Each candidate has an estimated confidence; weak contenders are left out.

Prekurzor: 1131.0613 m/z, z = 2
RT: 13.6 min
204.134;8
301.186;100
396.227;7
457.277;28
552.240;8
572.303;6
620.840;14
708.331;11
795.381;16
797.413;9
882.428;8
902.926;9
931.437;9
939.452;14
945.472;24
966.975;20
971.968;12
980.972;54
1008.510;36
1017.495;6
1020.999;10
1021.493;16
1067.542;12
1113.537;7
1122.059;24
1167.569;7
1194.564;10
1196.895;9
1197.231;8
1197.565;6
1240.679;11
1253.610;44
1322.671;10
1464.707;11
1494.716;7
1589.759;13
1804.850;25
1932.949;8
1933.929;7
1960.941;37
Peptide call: GGLGSP[Oxidation]GPKGDKGEPGGPGADGVPGK
Chance of being right: 35%
Peak assignments:
301.186 → y3+
980.972 → b23++
1253.610 → b14+
1960.941 → b23+
1008.510 → y12+
457.277 → y5+
1804.850 → b21+
945.472 → y21++
1122.059 → precursor-H2O++
939.452 → b11+
1067.542 → b12+
971.968 → b23-H2O++
1464.707 → b17+
1322.671 → y15+
1194.564 → y14+
931.437 → b22++
797.413 → y9+
902.926 → b21++
204.134 → y2+
1932.949 → a23+
1494.716 → y17+
396.227 → internal P[Oxidation]GPK
1017.495 → y23++
572.303 → y6+

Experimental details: Derived from Homo sapiens. Discovery proteomics comparing the extracellular matrix of keloid dermis with normal scar and normal skin dermis, to describe qualitative matrix differences in pathological scarring. Each tissue was sequentially extracted, and the salt-soluble (NaCl) and integral guanidine-soluble (GuHCl) fractions were analysed separately. Recorded for this sample: material: dermis (de-epithelialized skin); extract: 4 M guanidine hydrochloride (integral ECM fraction). Protein digestion was performed with trypsin. Spectra from Q Exactive.